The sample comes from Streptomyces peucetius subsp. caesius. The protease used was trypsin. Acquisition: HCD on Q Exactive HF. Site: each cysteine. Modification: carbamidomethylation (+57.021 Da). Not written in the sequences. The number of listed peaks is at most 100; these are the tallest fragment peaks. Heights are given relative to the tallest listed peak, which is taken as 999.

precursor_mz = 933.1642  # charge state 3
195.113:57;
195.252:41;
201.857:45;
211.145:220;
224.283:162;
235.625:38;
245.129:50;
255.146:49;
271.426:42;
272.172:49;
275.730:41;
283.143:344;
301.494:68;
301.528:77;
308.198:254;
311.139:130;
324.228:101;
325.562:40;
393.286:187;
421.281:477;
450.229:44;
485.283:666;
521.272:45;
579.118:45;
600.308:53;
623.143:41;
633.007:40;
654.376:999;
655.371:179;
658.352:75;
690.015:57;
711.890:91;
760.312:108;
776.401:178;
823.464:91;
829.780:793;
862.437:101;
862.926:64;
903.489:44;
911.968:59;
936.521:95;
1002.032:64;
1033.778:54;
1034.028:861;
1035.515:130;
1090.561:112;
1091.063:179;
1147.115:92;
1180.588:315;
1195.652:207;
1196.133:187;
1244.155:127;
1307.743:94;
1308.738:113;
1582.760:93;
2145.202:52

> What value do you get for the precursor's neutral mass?
The expression (m/z − 1.00728) × 3 evaluates to 2796.471 Da.

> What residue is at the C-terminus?
It is arginine (R).

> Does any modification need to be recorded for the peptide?
No.

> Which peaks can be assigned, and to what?
272.172  y(2)
485.283  y(5)
600.308  y(6)
1307.743  y(12)
654.376  y(12)^2
711.890  y(13)^2
776.401  y(14)^2
862.437  y(16)^2
911.968  y(17)^2
1034.028  y(19)^2
1090.561  y(20)^2
1147.115  y(21)^2
1195.652  y(22)^2
1244.155  y(23)^2
829.780  y(23)^3
311.139  b(2)
255.146  y(2)-17
1091.063  b(19)-17^2
283.143  a(2)
195.113  internal PP
211.145  internal PL
245.129  internal FP
308.198  internal PPL
324.228  internal PLL
421.281  internal PPLL
1308.738  y(12) 13C

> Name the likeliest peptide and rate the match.
1) YFPPLLPFVGDEDPLRVLEDGGVPR - good